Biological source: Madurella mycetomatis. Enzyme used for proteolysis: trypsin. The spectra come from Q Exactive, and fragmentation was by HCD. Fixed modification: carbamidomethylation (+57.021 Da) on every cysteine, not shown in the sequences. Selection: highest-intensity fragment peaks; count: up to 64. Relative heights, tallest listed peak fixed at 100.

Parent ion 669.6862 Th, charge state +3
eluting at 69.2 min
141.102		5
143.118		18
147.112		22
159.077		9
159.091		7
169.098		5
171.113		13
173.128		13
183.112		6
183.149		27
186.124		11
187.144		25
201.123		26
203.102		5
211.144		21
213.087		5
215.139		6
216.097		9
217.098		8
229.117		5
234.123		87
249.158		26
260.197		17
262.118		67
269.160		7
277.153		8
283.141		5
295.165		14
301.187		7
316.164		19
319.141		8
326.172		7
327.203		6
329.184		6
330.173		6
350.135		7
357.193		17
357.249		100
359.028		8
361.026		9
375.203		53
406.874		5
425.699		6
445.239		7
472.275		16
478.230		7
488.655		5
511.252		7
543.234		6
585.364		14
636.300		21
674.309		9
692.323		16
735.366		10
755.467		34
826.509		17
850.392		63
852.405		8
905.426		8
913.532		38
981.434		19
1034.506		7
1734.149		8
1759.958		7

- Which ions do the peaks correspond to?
  147.112 y1, 159.077 b2, 216.097 int(SAG), 260.197 y2, 269.160 b3-H2O, 326.172 int(LDP), 329.184 int(ISAG), 350.135 int(GEY), 357.249 y3, 425.699 b8 2+, 472.275 y4, 478.230 int(KGEY), 585.364 y5, 636.300 b6, 735.366 b7, 755.467 y7, 826.509 y8, 850.392 b8, 913.532 y9, 981.434 b9

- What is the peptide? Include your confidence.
  SAKGEYVDMISAGILDPLK
Estimated confidence: 99%

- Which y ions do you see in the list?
  y1, y2, y3, y4, y5, y7, y8 and y9.

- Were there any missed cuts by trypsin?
  The count is 1, after K3.

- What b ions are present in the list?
  b2, b6, b7, b8 and b9.

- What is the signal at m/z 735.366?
  The ion at m/z 735.366 is b7, corresponding to the first 7 residues (SAKGEYV), charge 1+.